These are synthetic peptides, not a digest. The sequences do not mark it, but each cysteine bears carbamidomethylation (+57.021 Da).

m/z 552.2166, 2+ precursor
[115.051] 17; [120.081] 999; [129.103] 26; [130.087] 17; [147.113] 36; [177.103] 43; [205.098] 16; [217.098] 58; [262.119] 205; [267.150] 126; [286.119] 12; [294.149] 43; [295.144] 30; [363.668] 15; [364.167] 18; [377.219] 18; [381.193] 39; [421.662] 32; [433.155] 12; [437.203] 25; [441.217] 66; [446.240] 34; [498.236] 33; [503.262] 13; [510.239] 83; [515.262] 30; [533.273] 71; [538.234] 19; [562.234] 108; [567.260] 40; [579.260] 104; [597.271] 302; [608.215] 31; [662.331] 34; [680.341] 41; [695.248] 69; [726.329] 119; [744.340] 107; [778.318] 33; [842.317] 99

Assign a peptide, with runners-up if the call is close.
* GGFFSS[Phospho]FM[Oxidation]K	very strong

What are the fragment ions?
147.113,y1
294.149,y2
441.217,y3
608.215,y4
695.248,y5
842.317,y6
421.662,y6++
115.051,b2
262.119,b3
129.103,y1-H2O
130.087,y1-NH3
377.219,y3-CH4SO
510.239,y4-H3PO4
597.271,y5-H3PO4
744.340,y6-H3PO4
778.318,y6-CH4SO
177.103,internal-GF-CO
205.098,internal-GF
267.150,internal-FF-CO
295.144,internal-FF
120.081,imm(F)

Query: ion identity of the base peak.
At m/z 120.081: imm(F), corresponding to the immonium ion of phenylalanine.

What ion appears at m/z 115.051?
The signal at m/z 115.051 corresponds to b2, namely the first 2 residues (GG), charge 1+.

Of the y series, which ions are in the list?
y1, y2, y3, y4, y5 and y6.